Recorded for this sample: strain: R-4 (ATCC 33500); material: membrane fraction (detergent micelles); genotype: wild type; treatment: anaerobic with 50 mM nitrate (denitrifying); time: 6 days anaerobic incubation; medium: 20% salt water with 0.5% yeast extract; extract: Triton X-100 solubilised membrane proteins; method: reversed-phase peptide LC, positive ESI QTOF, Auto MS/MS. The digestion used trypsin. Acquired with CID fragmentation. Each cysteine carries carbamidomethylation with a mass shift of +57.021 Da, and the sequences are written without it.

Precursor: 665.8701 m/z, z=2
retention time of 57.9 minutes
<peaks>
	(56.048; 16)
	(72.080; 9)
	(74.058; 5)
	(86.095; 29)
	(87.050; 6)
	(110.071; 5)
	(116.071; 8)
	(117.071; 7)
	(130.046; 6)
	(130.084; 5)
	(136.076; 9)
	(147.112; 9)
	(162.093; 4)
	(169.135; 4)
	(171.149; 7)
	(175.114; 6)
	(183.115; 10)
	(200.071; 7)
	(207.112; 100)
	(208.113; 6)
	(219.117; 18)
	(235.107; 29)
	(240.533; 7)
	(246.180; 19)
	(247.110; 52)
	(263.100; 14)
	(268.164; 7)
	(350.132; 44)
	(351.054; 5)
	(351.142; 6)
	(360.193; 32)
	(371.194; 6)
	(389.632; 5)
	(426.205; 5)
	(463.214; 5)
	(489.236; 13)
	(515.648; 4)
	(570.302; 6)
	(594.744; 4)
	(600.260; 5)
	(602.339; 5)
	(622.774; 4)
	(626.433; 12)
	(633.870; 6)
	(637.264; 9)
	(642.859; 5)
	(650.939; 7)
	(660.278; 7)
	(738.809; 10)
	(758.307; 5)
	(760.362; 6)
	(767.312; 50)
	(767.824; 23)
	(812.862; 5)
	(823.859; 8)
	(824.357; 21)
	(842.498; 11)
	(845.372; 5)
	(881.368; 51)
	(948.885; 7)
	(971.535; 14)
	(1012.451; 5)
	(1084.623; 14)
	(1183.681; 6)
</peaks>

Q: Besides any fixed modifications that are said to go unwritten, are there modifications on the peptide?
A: Yep: oxidation on M1.

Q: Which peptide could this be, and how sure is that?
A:
- M[Oxidation]VIESEPIGIVK	secure, 99%

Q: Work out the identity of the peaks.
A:
- 147.112: y1
- 246.180: y2
- 842.498: y8
- 971.535: y9
- 1084.623: y10
- 1183.681: y11
- 247.110: b2
- 360.193: b3
- 489.236: b4
- 219.117: a2
- 633.870: precursor-CH4SO(2+)
- 268.164: int(PIG)
- 72.080: immonium V
- 86.095: immonium L/I
Probably co-isolated: SFDIGYDGEDHHIM[Oxidation]SEK, charge 3, m/z 665.95; its peaks: b2 235.107, b3 350.132, b4 463.214, y6 760.362, y8 1012.451